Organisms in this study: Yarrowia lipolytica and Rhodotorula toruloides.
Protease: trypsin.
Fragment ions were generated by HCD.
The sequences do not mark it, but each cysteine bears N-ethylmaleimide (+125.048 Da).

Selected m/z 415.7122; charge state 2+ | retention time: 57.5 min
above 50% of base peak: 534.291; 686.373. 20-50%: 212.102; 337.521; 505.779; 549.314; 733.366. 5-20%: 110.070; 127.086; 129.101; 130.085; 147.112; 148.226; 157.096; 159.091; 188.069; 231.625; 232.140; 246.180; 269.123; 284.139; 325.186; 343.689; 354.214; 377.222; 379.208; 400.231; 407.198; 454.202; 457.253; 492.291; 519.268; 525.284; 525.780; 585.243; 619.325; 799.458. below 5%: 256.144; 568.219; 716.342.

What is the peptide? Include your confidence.
PNNQMVK - almost certain

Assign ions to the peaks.
733.366	y6
212.102	b2
129.101	y1-H2O
147.112	y1
454.202	b4
619.325	y5
407.198	precursor-NH3 2+
130.085	y1-NH3
585.243	b5
246.180	y2
377.222	y3
716.342	y6-NH3
568.219	b5-NH3

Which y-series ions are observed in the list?
y1, y2, y3, y5 and y6.

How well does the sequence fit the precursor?
With a calculated m/z of 415.7131, the error comes to -2.1 ppm.

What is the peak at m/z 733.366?
Peak at m/z 733.366, assigned y6: the last 6 residues (NNQMVK), charge 1+.

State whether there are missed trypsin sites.
Zero missed sites.